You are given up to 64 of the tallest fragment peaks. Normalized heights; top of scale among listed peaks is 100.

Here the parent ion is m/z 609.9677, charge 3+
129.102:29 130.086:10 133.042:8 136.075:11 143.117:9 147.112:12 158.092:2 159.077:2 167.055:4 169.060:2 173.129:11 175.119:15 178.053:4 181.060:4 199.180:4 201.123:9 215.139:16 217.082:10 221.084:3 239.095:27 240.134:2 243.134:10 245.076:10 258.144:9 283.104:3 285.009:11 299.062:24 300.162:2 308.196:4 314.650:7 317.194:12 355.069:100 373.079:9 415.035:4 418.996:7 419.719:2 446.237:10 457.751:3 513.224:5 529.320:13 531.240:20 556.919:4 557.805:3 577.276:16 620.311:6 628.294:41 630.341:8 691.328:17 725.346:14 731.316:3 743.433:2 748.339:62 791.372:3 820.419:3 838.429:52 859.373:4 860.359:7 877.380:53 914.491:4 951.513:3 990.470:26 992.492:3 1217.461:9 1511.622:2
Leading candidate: DAKTDPPIIEGNMEAAR
Probability: 99%
Elemental formula: C76H126N22O28S
Intensity explained: 49%
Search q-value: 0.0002
Protein match: Contactin-1 (CNTN1, Q12860)
Protein positions: 651-667
Measured neutral mass: 1826.881 Da
Order taken from the database: D1-D5, G11-N12
Fragment assignments:
ion	m/z
y7	748.339
y8	877.380
b8	838.429
b6	628.294
y9	990.470
b5	531.240
y5	577.276
int IE-28	215.139
y1	175.119
b7	725.346
y3	317.194
int IE	243.134
y4	446.237
int TD	217.082
y8-17	860.359
b6^2	314.650
int PPI	308.196
y8-18	859.373
b8-18	820.419
b9	951.513
y7-17	731.316
a2	159.077
b2-18	169.060
b8^2	419.719
y1-17	158.092

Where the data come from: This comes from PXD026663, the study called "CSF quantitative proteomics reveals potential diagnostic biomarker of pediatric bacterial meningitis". The sample material stems from Homo sapiens. Sample conditions: material: cerebrospinal fluid. Protease: trypsin. The experiment used Q Exactive as its mass spectrometer. Multiply charged fragments may be listed at their singly charged m/z, since the data were charge-deconvoluted.